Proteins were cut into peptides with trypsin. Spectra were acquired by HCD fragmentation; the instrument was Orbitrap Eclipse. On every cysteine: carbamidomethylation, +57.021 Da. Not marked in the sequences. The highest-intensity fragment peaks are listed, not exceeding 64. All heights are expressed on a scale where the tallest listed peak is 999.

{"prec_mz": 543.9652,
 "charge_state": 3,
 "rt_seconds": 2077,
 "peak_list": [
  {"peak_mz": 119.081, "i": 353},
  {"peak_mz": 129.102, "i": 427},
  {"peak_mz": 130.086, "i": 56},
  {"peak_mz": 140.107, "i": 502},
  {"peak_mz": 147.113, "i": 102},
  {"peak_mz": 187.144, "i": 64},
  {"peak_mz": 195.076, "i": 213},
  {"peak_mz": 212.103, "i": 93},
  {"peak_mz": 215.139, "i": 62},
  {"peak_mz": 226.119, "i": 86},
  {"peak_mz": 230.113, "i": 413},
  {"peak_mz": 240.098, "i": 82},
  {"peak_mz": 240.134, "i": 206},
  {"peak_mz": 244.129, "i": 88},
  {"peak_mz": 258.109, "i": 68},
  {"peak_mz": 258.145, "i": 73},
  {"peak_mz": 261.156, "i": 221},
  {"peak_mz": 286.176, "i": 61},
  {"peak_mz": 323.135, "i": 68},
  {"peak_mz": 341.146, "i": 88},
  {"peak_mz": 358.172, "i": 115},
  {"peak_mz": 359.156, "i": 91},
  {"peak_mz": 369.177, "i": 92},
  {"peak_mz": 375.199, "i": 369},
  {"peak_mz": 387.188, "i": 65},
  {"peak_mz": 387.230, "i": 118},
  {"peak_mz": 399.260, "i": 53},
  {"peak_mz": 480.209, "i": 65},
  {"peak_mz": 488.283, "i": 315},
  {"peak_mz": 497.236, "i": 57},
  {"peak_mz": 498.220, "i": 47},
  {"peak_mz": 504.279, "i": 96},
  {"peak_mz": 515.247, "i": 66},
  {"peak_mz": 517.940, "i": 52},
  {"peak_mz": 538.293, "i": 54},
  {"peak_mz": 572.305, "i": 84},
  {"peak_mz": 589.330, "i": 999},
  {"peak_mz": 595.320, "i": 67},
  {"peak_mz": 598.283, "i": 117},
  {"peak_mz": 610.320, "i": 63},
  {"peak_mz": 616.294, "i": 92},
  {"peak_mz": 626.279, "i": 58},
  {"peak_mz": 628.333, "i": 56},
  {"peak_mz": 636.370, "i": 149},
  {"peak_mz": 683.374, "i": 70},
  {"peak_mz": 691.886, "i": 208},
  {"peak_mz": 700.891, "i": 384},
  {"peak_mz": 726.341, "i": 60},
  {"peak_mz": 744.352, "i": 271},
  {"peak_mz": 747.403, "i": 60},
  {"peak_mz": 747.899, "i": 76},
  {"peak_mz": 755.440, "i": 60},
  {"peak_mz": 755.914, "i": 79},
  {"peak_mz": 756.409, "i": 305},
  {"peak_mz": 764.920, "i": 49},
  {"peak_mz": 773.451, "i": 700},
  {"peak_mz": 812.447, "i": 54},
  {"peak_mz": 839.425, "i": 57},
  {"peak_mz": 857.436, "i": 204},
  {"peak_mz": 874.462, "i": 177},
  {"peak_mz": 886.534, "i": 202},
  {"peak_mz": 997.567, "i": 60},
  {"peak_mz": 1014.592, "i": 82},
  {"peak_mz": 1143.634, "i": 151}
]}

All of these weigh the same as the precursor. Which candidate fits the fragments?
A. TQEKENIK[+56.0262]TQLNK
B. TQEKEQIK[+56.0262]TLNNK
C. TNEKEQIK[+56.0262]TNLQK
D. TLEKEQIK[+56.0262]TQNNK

Result: B, TQEKEQIK[+56.0262]TLNNK.

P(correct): 90%
Fragment ions:
589.330	y5
773.451	y6
129.102	y1-H2O
230.113	b2
700.891	y11^2
375.199	y3
488.283	y4
756.409	y12-NH3^2
744.352	b6
261.156	y2
691.886	y11-H2O^2
240.134	internal-EK-H2O
857.436	b7
886.534	y7
1143.634	y9
636.370	y10^2
387.230	y6^2
598.283	b5-H2O
358.172	y3-NH3
147.113	y1
212.103	b2-H2O
616.294	b5
369.177	internal-EKE-H2O
359.156	b3
341.146	b3-H2O
244.129	b4^2
572.305	y5-NH3
240.098	internal-QE-H2O
1014.592	y8
755.914	y12-H2O^2
258.145	internal-EK
258.109	internal-QE
515.247	internal-QEKE
387.188	internal-EKE
187.144	internal-TL-CO
215.139	internal-TL
286.176	internal-K[+56.0262]T
726.341	b6-H2O
997.567	y8-NH3
755.440	y6-H2O
839.425	b7-H2O
130.086	y1-NH3
538.293	parent-NH3^3
399.260	internal-IK[+56.0262]T
764.920	y12^2